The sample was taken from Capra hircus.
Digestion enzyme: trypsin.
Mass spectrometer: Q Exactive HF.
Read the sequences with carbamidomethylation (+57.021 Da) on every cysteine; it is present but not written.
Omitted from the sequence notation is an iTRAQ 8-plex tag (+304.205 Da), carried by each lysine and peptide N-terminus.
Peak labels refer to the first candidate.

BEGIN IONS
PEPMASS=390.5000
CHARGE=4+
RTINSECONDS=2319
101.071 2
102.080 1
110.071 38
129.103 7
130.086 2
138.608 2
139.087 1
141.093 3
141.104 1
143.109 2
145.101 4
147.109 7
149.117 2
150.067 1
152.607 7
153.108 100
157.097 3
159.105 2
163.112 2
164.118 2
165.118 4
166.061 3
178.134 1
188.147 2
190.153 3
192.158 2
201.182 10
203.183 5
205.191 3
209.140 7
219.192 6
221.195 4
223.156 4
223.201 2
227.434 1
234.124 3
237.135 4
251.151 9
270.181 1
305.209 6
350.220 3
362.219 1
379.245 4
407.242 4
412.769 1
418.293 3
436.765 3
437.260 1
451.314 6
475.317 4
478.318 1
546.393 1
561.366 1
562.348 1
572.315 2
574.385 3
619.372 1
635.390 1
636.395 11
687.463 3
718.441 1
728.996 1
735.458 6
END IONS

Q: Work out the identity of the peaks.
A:
451.314 → y1 +K
636.395 → y3 +GQ
735.458 → y4 +V
436.765 → y5²⁺ +H
418.293 → b1 +L
475.317 → b2 +G
574.385 → b3 +V
687.463 → b4 +L
412.769 → b5²⁺ +H
561.366 → y2-H2O
562.348 → y2-NH3
619.372 → y3-NH3
718.441 → y4-NH3
546.393 → a3
270.181 → int(GVL)
350.220 → int(VLH)
101.071 → Imm-Q
110.071 → Imm-H
305.209 → tag ion

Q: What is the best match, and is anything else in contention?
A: LGVLHVGQK
Confidence in the match: firm, 99%

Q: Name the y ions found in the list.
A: y1, y3, y4 and y5.

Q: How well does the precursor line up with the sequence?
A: Error in ppm: -6.9 (calculated m/z 390.5027).

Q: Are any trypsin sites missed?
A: No missed cleavages.